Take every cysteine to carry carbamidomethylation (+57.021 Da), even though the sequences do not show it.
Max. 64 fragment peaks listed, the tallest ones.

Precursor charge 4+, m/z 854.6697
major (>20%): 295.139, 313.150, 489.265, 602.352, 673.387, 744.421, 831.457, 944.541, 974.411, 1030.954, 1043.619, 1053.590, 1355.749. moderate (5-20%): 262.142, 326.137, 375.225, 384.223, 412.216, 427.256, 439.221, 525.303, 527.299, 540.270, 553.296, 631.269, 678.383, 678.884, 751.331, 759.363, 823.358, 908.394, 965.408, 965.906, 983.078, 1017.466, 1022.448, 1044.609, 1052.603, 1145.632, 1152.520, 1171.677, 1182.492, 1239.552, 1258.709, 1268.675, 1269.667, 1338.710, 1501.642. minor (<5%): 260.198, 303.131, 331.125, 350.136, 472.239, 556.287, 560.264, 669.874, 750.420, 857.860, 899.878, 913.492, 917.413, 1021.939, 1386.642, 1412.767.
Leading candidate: DNTKGDKTEYSFDSGSTNLPSQVLSAALNLDK
Reliability: very high
Other candidates: none
Calculated mass: 3414.6427 Da; Precursor mass error: +2.0 ppm; Share of listed intensity explained: 77%; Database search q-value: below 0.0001; Precursor neutral mass: 3414.650 Da
Peaks accounted for: [(262.14, "y2"), (375.23, "y3"), (489.27, "y4"), (602.35, "y5"), (673.39, "y6"), (744.42, "y7"), (831.46, "y8"), (944.54, "y9"), (1043.62, "y10"), (1171.68, "y11"), (1258.71, "y12"), (1355.75, "y13"), (678.38, "y13^2"), (331.13, "b3"), (631.27, "b6"), (759.36, "b7"), (1152.52, "b10"), (1239.55, "b11"), (1386.64, "b12"), (1501.64, "b13"), (751.33, "b13^2"), (823.36, "b15^2"), (974.41, "b18^2"), (1030.95, "b19^2"), (472.24, "y4-NH3"), (1338.71, "y13-NH3"), (669.87, "y13-NH3^2"), (857.86, "b16-H2O^2"), (908.39, "b17-H2O^2"), (965.41, "b18-H2O^2"), (965.91, "b18-NH3^2"), (1021.94, "b19-H2O^2"), (1022.45, "b19-NH3^2"), (303.13, "a3"), (295.14, "int PSQ-H2O"), (313.15, "int PSQ"), (350.14, "int SFD"), (525.30, "int PSQVL")]

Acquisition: Sample source (organism): Streptococcus mutans serotype C. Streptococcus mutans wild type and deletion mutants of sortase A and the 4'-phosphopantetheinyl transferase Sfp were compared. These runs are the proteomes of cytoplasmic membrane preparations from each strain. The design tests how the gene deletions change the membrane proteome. Cleavage enzyme: trypsin. Measured on Q Exactive HF.